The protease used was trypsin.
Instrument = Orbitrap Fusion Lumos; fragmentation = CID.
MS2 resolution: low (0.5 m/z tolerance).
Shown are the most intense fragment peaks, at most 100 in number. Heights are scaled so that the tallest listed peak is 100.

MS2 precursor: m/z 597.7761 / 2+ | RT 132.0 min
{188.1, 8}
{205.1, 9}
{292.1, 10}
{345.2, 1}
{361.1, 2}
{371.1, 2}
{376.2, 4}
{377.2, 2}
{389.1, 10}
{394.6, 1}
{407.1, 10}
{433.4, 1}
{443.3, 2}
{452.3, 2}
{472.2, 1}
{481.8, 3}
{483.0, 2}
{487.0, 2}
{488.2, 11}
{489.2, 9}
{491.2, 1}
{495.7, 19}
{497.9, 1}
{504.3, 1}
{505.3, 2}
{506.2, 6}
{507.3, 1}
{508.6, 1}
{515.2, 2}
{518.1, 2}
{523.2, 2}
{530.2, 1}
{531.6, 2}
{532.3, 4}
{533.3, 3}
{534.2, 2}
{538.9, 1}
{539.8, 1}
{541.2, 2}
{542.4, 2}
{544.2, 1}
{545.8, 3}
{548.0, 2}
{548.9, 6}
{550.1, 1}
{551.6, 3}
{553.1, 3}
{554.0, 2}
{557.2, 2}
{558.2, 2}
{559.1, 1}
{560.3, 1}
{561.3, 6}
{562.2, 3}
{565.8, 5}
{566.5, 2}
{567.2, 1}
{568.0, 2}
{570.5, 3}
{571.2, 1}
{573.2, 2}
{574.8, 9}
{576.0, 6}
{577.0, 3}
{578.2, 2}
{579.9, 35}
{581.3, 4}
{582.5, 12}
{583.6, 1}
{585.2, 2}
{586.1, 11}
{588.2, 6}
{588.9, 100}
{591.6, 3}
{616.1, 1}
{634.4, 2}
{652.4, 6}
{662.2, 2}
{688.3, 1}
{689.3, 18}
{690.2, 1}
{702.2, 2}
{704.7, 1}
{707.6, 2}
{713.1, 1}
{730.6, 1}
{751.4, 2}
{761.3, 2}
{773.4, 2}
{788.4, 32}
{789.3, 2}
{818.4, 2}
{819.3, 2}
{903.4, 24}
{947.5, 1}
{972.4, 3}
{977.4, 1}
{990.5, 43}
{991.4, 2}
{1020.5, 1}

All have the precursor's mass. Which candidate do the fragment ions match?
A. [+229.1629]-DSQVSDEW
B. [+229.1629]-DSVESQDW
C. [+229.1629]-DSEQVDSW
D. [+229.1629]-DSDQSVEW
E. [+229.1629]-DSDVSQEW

It is C, [+229.1629]-DSEQVDSW.

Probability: 0.99
Assignments:
  588.9 precursor-H2O^2
  990.5 b7
  788.4 b5
  903.4 b6
  689.3 b4
  488.2 y4-H2O
  389.1 y3-H2O
  407.1 y3
  292.1 y2
  205.1 y1
  506.2 y4
  561.3 b3
  972.4 b7-H2O
  562.2 b3+i
  991.4 b7+i
  789.3 b5+i
  507.3 y4+i
  690.2 b4+i